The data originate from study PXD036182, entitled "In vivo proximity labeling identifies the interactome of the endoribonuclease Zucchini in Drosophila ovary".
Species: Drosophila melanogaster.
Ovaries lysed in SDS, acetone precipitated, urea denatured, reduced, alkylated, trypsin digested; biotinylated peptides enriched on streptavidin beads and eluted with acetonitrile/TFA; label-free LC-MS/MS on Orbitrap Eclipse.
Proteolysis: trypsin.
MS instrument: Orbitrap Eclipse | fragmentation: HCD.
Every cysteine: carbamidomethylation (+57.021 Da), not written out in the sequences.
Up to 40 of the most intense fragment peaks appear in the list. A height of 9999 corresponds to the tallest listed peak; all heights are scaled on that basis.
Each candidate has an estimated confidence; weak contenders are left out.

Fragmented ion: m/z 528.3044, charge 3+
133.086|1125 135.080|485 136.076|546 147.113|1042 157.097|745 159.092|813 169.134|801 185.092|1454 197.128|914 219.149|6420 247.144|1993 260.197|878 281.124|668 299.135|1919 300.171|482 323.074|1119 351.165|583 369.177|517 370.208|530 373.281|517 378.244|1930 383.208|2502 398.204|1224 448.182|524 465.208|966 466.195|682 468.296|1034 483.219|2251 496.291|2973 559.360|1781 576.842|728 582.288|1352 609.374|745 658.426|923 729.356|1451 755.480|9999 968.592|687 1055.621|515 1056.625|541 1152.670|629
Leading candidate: FVPSPSNVPVWIIK (confident, 99%)
Mods: none
Chemical formula: C78H119N17O18
Error: -0.3 ppm
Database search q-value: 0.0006
Observed mass: 1581.891 Da
Termini: one end was not made by the enzyme
Interpreted peaks:
147.113  y1
157.097  int(PS-CO)
159.092  immonium W
169.134  int(VP-CO)
185.092  int(PS)
197.128  int(VP)
219.149  a2
247.144  b2
260.197  y2
281.124  int(PSN-H2O)
299.135  int(PSN)
300.171  int(WI)
369.177  int(PSPS)
373.281  y3
378.244  y6 2+
383.208  int(PVW)
398.204  int(PSNV)
483.219  int(PSPSN)
496.291  int(PVWI)
559.360  y4
576.842  y10 2+
582.288  int(PSPSNV)
609.374  int(PVWII)
658.426  y5
729.356  b7
755.480  y6
968.592  y8
1055.621  y9
1056.625  y9 13C
1152.670  y10